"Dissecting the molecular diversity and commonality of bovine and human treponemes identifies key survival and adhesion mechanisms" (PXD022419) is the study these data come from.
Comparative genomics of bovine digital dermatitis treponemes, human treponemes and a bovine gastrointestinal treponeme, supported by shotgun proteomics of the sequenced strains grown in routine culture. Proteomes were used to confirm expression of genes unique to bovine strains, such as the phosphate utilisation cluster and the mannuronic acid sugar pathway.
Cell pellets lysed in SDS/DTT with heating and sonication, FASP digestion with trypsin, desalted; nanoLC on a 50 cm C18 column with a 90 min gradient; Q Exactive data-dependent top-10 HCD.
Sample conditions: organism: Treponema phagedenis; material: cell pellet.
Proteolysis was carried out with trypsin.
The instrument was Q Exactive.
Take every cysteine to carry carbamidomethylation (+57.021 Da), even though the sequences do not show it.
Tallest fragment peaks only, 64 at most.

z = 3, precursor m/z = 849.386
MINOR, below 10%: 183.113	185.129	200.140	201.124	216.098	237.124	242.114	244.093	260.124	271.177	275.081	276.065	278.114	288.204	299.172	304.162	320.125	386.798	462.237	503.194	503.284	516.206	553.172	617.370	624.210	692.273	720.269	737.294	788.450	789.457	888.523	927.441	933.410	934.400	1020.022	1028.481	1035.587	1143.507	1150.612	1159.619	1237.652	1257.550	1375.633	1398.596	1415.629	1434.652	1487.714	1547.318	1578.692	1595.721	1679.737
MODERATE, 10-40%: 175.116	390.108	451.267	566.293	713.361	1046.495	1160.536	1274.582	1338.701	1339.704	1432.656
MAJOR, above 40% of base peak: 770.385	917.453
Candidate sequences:
1) IAYNCDITYGTNNEFGFDYLR | 99%
PTMs: only the fixed ones | Calculated monoisotopic mass: 2545.1220 Da | Matched intensity: 74% | From protein: Protein translocase subunit SecA (secA, A0AAE6M922) | Neutral mass: 2545.136 Da
Peaks accounted for: 917.45 -> y7, 770.39 -> y6, 451.27 -> y3, 1046.50 -> y8, 1160.54 -> y9, 566.29 -> y4, 1432.66 -> y12, 1274.58 -> y10, 713.36 -> y5, 175.12 -> y1, 390.11 -> internal NCD, 1028.48 -> y8-H2O, 1415.63 -> y12-NH3, 737.29 -> b6, 553.17 -> internal YNCD, 185.13 -> b2, 1143.51 -> y9-NH3, 278.11 -> internal YN, 1257.55 -> y10-NH3, 933.41 -> b8-H2O, 271.18 -> y2-NH3, 720.27 -> b6-NH3, 934.40 -> b8-NH3, 1375.63 -> y11, 244.09 -> internal NE, 503.19 -> internal NCDI, 462.24 -> b4, 216.10 -> internal TN, 288.20 -> y2, 1679.74 -> y14-NH3, 275.08 -> internal NC, 1595.72 -> y13, 1578.69 -> y13-NH3, 276.07 -> internal CD, 320.13 -> internal GFD